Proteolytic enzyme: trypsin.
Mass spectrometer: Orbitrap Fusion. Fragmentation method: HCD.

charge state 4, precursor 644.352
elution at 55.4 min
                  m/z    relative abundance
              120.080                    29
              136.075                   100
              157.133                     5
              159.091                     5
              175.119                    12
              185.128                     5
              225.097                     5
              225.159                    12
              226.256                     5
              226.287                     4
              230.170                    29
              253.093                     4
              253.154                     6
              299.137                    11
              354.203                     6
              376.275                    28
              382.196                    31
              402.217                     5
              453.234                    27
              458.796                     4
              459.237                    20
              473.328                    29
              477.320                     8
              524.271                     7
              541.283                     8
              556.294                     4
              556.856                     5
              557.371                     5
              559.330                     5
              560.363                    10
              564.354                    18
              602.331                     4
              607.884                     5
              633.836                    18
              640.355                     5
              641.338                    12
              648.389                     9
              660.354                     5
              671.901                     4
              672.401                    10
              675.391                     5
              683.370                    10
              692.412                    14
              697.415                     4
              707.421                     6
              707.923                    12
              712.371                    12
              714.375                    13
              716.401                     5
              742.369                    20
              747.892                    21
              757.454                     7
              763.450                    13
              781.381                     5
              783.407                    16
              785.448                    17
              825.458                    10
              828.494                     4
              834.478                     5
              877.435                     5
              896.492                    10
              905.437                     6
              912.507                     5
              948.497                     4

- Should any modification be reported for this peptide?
  Yes, the peptide is modified: a TMT 6/10/11-plex tag on the N-terminus.

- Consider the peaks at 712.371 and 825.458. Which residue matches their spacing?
  Difference 113.087, in line with leucine or isoleucine (L/I) (residue mass 113.084).

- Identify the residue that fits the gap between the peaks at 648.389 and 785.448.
  Observed 137.059, residue mass 137.059, matched to histidine (H).

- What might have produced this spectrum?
  (+229.16)-LSFAHPPSAEVEAIALATLHDR [almost certain]

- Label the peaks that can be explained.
  175.119 y1 +R | 641.338 y5 | 712.371 y6 +A | 825.458 y7 +L | 896.492 y8 +A | 648.389 b4 | 785.448 b5 +H | 633.836 b10²⁺ | 683.370 b11²⁺ +V | 747.892 b12²⁺ +E | 783.407 b13²⁺ +A | 757.454 a5 | 120.080 immonium F | 230.170 whole tag

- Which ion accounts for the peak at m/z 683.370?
  m/z 683.370 represents b11²⁺, namely the first 11 residues (LSFAHPPSAEV), charge 2+.

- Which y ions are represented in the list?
  y1, y5, y6, y7 and y8.

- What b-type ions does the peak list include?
  b4, b5, b10, b11, b12 and b13.

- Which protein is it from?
  Phosphoribosylformylglycinamidine synthase (PFAS, O15067), residues 127 to 148.